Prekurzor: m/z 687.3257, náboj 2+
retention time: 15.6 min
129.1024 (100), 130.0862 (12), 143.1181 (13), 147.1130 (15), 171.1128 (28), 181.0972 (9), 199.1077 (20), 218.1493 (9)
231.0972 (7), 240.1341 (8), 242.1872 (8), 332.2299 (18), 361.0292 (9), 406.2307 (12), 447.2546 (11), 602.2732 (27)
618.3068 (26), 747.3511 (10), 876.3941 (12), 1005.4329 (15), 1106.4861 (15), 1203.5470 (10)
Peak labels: 147.1130 is y1; 218.1493 is y2; 406.2307 is y4; 618.3068 is y6; 747.3511 is y7; 876.3941 is y8; 1005.4329 is y9; 1106.4861 is y10; 1203.5470 is y11; 602.2732 is y11++; 171.1128 is b2; 129.1024 is y1-H2O; 130.0862 is y1-NH3; 143.1181 is a2; 181.0972 is internal PT-H2O; 199.1077 is internal PT; 231.0972 is internal TE
Matches:
1. AVPTEEEPDSTAK [99%]
Modified residues: none
Monoisotopic mass: 1372.6358 Da
Share of listed intensity explained: 87%
Cleavages seen: 9 of 12
Protein match: Hydroxyproline dehydrogenase (Prodh2, Q8VCZ9)
Cleavage: one end was not made by the enzyme

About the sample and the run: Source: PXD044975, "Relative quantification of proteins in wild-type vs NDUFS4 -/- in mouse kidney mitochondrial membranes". The sample was sourced from Mus musculus. Recorded for this sample: material: kidney mitochondrial membranes; genotype: Ndufs4 knockout (-/-); health: Leigh syndrome model; time: age 4-5 weeks. The proteins underwent trypsin digestion. Peptides were fragmented with HCD and the spectra were recorded on Q Exactive HF.